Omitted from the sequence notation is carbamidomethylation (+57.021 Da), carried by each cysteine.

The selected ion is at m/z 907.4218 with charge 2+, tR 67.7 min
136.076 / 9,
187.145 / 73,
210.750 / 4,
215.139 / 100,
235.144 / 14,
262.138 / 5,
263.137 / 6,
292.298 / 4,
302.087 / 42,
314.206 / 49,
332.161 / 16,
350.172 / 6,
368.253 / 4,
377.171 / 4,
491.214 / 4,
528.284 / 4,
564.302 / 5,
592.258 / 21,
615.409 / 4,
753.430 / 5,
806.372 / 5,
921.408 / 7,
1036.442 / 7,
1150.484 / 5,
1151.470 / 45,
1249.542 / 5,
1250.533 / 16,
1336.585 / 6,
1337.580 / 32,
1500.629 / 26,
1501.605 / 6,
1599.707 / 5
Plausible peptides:
- TIVYSVN[Deamidated]DDTLTNDDK: 99%
Calculated mass: 1812.8265 Da
Cleavages seen: 11 of 15
Neutral mass: 1812.829 Da
Peaks accounted for:
y2	262.14
y3	377.17
y4	491.21
y5	592.26
y8	921.41
y9	1036.44
y10	1151.47
y11	1250.53
y12	1337.58
y13	1500.63
y14	1599.71
b2	215.14
b3	314.21
b5	564.30
a2	187.15
internal-VY-CO	235.14
internal-VY	263.14
internal-VYS-H2O	332.16
internal-VYS	350.17
Imm-Y	136.08

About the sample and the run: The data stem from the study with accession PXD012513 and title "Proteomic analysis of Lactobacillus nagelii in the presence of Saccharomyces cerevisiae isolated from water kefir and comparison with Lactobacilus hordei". Recorded for this sample: organism: Liquorilactobacillus hordei; strain: TMW 1.1822; material: whole culture cells; treatment: none (single culture); time: 10 hour; medium: water kefir medium. Digestion enzyme: trypsin. Acquisition details: instrument Q Exactive HF, fragmentation HCD.